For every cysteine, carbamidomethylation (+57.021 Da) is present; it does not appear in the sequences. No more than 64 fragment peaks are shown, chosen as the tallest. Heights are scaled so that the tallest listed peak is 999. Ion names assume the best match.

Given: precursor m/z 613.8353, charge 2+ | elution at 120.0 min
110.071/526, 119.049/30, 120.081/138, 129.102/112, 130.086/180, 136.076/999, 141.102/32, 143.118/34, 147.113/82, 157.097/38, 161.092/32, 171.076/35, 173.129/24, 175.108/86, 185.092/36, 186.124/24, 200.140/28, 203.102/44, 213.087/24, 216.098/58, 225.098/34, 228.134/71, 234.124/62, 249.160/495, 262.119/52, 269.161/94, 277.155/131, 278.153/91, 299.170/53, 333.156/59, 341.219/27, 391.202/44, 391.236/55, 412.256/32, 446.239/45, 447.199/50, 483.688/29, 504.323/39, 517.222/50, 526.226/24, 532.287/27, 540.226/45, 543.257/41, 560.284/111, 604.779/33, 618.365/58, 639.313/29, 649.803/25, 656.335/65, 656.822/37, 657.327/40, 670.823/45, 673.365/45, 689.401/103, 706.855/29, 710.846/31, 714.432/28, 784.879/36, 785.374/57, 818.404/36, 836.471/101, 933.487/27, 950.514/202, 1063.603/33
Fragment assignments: [(136.076, "imm. Y"), (249.160, "a2"), (950.514, "y8"), (130.086, "y1-NH3"), (120.081, "imm. F"), (277.155, "b2"), (129.102, "y1-H2O"), (689.401, "y6"), (836.471, "y7"), (278.153, "y2"), (147.113, "y1"), (228.134, "internal LN"), (234.124, "internal NF-CO"), (333.156, "internal NFA"), (618.365, "y5"), (391.236, "y3"), (299.170, "internal ANL"), (262.119, "internal NF"), (447.199, "internal NFAN"), (446.239, "internal LNFA"), (391.202, "b3"), (504.323, "y4"), (1063.603, "y9"), (412.256, "internal ANLI"), (200.140, "internal LN-CO"), (341.219, "internal NLI"), (933.487, "y8-NH3")]
Possible identities:
- YLNFANLIMK: 99%
Elemental formula: C58H91N13O14S
Calculated monoisotopic mass: 1225.6529 Da
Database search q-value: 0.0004
Protein: Rod cGMP-specific 3',5'-cyclic phosphodiesterase subunit alpha (PDE6A, P11541)
Protein positions: 214-223
Taxon: Bos taurus
Neutral mass: 1225.656 Da
Residues the ladder does not order: none

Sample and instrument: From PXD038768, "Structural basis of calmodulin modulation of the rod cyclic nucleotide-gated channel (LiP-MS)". Sample: Bos taurus. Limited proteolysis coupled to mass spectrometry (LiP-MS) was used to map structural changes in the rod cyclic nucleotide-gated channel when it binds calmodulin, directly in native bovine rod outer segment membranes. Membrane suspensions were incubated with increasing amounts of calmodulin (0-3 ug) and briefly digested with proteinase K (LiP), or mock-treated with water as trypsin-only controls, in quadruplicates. Experimental condition: material: rod outer segment membranes. Proteins were digested with trypsin. Precursors were fragmented using HCD; instrument: Orbitrap Exploris 480.